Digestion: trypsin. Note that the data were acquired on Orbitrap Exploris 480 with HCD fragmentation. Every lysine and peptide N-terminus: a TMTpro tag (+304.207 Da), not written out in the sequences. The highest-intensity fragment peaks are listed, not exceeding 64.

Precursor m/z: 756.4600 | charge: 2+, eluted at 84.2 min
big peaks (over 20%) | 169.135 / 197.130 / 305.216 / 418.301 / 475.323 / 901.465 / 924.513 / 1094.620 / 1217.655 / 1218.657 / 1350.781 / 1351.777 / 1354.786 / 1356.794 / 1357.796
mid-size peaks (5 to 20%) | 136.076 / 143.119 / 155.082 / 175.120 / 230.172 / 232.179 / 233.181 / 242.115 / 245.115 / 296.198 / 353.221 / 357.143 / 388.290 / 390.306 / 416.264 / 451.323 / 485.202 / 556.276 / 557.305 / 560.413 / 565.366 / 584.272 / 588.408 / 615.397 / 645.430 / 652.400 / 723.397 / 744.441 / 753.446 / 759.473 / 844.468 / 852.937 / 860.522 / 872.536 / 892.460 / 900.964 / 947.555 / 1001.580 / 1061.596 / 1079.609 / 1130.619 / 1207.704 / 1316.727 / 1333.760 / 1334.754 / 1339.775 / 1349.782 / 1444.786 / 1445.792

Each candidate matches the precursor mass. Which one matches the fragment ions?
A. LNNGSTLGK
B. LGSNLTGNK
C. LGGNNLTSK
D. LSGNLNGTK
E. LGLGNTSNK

Option E.

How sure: 0.99
Ions assigned: b1 at 418.301, intact tag at 305.216, y8 at 1094.620, y6 at 924.513, b2 at 475.323, b3 at 588.408, a1 at 390.306, y1 at 451.323, y2 at 565.366, b5 at 759.473, y3 at 652.400, b6 at 860.522, y4 at 753.446, b4 at 645.430, a3 at 560.413, b8 at 1061.596, b7 at 947.555